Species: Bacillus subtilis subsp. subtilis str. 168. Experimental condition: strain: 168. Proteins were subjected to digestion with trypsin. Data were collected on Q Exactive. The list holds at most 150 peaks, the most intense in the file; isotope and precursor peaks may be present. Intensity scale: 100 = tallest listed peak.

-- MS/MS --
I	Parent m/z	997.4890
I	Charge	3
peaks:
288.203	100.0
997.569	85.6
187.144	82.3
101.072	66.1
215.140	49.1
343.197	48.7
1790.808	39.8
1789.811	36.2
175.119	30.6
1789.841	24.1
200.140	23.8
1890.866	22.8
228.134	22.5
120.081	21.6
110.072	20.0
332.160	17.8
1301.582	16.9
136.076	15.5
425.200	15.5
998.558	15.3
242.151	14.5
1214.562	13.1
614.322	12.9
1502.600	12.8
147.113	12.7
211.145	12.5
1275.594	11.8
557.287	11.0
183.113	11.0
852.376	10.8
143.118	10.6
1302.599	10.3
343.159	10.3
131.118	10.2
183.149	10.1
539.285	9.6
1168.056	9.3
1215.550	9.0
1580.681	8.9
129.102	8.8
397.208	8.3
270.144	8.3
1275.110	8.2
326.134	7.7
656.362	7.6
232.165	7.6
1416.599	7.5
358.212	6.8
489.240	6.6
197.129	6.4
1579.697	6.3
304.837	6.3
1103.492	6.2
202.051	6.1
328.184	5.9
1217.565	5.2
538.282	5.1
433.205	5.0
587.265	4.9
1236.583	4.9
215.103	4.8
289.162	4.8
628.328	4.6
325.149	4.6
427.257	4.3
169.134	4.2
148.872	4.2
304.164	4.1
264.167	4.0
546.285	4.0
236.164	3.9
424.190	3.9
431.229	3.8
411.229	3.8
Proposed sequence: TLQVDVLW[Dioxidation]LTPIYDSPQHDNGYDIR
Confidence: strong
Other possibilities: n/a
Formula: C134H200N34O44
Calculated mass: 2989.4458 Da
Error: -0.2 ppm
Share of listed intensity explained: 65%
Bonds covered: 14 of 24
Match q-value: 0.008
From protein: Trehalose-6-phosphate hydrolase (treA, P39795)
Species: Bacillus subtilis
Annotation: 101.07 is immonium Q; 110.07 is immonium H; 136.08 is immonium Y; 175.12 is y1; 183.15 is int PI-CO; 187.14 is a2; 197.13 is b2-H2O; 200.14 is int QV-CO; 211.15 is int PI; 215.10 is int VD; 215.14 is b2; 228.13 is int QV; 242.15 is int LQ; 288.20 is y2; 304.16 is int LW[Dioxidation]-CO; 328.18 is int DVL; 332.16 is int LW[Dioxidation]; 343.16 is int QVD; 343.20 is b3; 427.26 is int VDVL; 431.23 is int VLW[Dioxidation]; 433.21 is int W[Dioxidation]LT; 539.29 is b5-H2O; 557.29 is b5; 656.36 is b6; 852.38 is y7; 1168.06 is y19++; 1214.56 is y10; 1217.57 is y20++; 1275.11 is y21++; 1301.58 is y11; 1416.60 is y12; 1579.70 is y13; 1789.81 is y15; 1790.81 is y15 M+1; 1890.87 is y16